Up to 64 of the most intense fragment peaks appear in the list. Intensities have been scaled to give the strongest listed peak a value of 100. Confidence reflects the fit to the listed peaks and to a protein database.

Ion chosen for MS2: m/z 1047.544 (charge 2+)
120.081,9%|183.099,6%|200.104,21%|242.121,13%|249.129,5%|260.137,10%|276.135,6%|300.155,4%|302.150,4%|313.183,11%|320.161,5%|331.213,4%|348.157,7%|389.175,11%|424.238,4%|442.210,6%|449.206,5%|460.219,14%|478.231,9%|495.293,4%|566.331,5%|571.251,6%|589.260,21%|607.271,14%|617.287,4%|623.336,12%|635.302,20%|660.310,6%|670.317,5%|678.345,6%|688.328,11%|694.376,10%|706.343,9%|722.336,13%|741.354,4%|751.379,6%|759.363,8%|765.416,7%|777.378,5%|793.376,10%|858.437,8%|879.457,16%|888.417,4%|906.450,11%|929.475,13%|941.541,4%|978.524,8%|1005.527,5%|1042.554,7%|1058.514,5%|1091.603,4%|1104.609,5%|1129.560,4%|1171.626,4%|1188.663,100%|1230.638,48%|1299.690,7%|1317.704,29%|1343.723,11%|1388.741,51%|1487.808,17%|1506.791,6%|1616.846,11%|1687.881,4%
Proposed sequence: SATFAEVAEPLVNAAYEAIK
Confidence in the match: 99%
Elemental formula: C95H148N22O31 | Calculated mass: 2093.0681 Da | Matched intensity: 59% | Measured neutral mass: 2093.073 Da | Order not fixed by the main ion series: S1-F4, Y16-K20
Labelled peaks: 1188.663 [y11], 1388.741 [y13], 1317.704 [y12], 589.260 [b6-H2O], 1487.808 [y14], 879.457 [y8], 460.219 [b5-H2O], 607.271 [b6], 623.336 [y5], 1616.846 [y15], 688.328 [b7-H2O], 694.376 [y6], 706.343 [b7], 478.231 [b5], 120.081 [imm. F], 978.524 [y9], 759.363 [b8-H2O], 348.157 [FAE internal], 765.416 [y7], 1299.690 [y12-H2O], 678.345 [a7], 777.378 [b8], 566.331 [PLVNAA internal], 449.206 [TFAE internal], 320.161 [ATF internal], 300.155 [AEV internal], 1687.881 [y16], 495.293 [PLVNA internal], 1171.626 [y11-NH3], 302.150 [ATF-H2O internal], 888.417 [b9-H2O], 1091.603 [y10]

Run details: Protease: trypsin.